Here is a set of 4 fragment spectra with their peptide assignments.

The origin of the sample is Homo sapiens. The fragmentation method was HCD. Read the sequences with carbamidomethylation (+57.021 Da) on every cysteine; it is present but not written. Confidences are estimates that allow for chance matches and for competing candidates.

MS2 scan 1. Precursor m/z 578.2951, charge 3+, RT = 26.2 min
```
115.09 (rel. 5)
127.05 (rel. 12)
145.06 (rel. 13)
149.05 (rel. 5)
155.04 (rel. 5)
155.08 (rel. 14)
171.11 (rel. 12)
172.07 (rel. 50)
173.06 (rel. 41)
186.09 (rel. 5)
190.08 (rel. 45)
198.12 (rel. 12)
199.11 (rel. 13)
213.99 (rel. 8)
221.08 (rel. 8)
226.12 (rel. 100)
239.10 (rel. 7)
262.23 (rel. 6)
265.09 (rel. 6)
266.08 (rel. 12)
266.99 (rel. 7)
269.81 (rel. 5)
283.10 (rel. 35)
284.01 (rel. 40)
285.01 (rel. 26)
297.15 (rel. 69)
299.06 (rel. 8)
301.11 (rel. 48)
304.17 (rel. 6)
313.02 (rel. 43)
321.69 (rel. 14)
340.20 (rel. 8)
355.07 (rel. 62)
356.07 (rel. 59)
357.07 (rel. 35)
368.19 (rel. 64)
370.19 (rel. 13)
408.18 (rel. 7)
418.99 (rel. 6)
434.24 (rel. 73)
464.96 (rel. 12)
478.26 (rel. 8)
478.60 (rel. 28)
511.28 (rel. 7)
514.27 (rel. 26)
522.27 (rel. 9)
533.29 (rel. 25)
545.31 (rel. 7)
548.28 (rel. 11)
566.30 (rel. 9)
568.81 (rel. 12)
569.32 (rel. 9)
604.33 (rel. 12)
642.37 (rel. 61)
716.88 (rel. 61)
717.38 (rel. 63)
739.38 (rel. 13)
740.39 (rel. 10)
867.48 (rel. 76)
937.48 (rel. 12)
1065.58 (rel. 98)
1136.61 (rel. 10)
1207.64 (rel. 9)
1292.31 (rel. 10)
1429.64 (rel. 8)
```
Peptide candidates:
1. N(+0.98)GQPQAAPTPGAPQNRK (fairly confident, 90%)
2. NGQ(+0.98)PQAAPTPGAPQNRK (doubtful, 10%)
Species: Homo sapiens
Fragment assignments (first sequence):
545.31,y4+
642.37,y5+
321.69,y5++
867.48,y8+
434.24,y8++
1065.58,y10+
533.29,y10++
1136.61,y11+
568.81,y11++
604.33,y12++
716.88,y14++
478.26,y14+++
173.06,b2+
301.11,b3+
155.04,b2-H2O+
283.10,b3-H2O+
145.06,a2+
226.12,int. PGA
297.15,int. PQA
368.19,int. PQAA
717.38,y14++ isotope

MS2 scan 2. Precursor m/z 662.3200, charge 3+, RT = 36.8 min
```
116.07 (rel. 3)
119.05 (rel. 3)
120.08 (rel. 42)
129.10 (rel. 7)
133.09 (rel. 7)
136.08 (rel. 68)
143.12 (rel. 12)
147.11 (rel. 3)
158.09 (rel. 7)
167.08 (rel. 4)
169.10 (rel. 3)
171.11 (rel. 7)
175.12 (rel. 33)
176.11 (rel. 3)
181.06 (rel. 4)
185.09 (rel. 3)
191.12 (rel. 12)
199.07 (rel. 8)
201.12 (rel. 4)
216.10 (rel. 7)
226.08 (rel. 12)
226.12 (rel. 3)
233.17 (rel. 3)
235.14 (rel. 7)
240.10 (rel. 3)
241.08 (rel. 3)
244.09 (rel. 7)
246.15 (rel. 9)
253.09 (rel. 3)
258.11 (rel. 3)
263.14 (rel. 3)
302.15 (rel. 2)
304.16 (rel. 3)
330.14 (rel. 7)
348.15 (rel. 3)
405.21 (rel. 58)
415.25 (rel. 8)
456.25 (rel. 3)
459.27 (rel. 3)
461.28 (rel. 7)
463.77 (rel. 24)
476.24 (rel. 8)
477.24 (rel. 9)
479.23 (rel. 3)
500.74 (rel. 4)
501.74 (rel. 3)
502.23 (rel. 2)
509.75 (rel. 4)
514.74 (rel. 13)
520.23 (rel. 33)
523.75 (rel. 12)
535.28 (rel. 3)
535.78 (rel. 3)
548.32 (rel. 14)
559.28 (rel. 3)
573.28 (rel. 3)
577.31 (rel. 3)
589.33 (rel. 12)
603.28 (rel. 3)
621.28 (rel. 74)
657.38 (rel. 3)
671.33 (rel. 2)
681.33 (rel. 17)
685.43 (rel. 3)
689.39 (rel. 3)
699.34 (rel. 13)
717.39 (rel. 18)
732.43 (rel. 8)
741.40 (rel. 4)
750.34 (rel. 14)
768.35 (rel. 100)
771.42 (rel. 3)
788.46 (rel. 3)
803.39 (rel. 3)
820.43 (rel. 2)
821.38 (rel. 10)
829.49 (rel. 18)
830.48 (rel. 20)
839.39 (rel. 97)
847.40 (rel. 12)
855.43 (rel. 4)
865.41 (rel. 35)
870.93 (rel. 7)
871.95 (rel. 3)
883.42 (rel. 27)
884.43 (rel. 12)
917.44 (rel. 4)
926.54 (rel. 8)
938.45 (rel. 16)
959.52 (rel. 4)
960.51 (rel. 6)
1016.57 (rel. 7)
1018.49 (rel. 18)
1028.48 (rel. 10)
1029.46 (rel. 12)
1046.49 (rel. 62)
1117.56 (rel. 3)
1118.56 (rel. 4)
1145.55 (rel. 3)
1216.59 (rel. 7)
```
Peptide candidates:
1. (+42.01)-QGNRTTPSYVAFTDTER (fairly confident, 90%)
Fragment assignments:
175.12,y1+
304.16,y2+
405.21,y3+
520.23,y4+
621.28,y5+
768.35,y6+
839.39,y7+
938.45,y8+
158.09,y1-NH3+
502.23,y4-H2O+
603.28,y5-H2O+
750.34,y6-H2O+
821.38,y7-H2O+
1029.46,b9-H2O+
143.12,int. VA-CO
167.08,int. PS-H2O
171.11,int. VA
185.09,int. PS
235.14,int. YV-CO
263.14,int. YV
330.14,int. PSY-H2O
348.15,int. PSY
120.08,F immonium
136.08,Y immonium

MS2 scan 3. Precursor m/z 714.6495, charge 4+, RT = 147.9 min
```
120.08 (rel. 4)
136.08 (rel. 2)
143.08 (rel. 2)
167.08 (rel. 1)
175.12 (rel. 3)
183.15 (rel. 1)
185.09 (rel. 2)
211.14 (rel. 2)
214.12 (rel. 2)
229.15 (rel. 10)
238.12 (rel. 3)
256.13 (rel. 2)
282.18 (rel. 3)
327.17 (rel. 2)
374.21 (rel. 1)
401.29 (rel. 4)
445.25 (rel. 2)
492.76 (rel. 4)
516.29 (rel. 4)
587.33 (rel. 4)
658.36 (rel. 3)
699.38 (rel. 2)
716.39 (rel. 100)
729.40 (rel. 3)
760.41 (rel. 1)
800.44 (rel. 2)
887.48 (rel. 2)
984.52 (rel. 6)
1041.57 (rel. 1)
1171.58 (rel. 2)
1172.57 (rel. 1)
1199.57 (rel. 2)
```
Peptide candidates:
1. AAAFGLSVPNVHGALAPLAIPSAAAAAAAAGR isolated at M+1 (fairly confident, 90%)
Fragment assignments:
175.12,y1+
374.21,y4+
445.25,y5+
516.29,y6+
587.33,y7+
658.36,y8+
729.40,y9+
800.44,y10+
887.48,y11+
984.52,y12+
492.76,y12++
143.08,b2+
214.12,b3+
699.38,b8-H2O+
167.08,int. PS-H2O
183.15,int. PL-CO
185.09,int. PS
211.14,int. PL
238.12,int. PSA-H2O
256.13,int. PSA
282.18,int. LAP
327.17,int. PSAA
120.08,F immonium

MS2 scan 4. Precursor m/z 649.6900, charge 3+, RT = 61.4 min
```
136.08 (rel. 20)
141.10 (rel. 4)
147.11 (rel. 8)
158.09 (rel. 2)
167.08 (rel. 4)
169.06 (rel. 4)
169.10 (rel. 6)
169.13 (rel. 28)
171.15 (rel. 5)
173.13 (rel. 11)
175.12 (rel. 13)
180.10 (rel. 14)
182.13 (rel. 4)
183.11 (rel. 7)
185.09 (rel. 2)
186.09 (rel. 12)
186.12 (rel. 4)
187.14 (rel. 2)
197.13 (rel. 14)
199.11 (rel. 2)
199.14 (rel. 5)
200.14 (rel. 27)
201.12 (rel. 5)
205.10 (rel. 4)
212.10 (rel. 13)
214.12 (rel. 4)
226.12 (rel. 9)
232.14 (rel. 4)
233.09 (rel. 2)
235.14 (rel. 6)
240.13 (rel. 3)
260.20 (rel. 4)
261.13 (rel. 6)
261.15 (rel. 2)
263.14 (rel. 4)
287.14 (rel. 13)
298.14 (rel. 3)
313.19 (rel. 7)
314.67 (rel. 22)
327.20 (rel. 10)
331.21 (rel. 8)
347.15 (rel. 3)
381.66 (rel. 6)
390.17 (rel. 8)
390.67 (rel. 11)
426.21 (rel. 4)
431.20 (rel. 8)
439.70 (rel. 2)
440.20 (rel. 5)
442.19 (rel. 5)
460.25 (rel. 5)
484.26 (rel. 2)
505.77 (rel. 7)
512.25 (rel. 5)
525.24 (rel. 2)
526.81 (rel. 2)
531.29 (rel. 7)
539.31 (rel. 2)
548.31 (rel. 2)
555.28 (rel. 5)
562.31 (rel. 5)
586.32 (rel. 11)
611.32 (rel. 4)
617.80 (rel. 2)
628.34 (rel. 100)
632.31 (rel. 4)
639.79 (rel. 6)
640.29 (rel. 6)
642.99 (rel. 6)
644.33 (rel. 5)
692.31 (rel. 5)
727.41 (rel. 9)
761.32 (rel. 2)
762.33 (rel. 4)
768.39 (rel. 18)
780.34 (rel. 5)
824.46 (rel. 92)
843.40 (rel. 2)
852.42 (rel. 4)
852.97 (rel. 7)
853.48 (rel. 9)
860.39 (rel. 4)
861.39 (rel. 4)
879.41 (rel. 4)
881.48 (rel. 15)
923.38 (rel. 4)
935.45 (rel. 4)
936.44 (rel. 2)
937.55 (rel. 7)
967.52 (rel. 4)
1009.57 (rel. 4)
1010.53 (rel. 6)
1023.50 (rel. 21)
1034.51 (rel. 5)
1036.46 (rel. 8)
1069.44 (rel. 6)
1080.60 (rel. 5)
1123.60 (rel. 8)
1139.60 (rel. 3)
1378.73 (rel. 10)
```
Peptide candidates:
1. (+43.01)-AKPTKPAASDLPVPAEGVR (fairly confident, 90%)
Species: Homo sapiens
Fragment assignments:
175.12,y1+
331.21,y3+
460.25,y4+
531.29,y5+
628.34,y6+
314.67,y6++
727.41,y7+
824.46,y8+
937.55,y9+
1139.60,y11+
1378.73,y14+
852.97,y17++
1010.53,b10+
505.77,b10++
1123.60,b11+
562.31,b11++
158.09,y1-NH3+
611.32,y6-NH3+
226.12,b2-NH3+
240.13,int. PAA
298.14,int. PAE
327.20,int. KPT
442.19,int. PAASD
555.28,int. PAASDL
853.48,y17++ isotope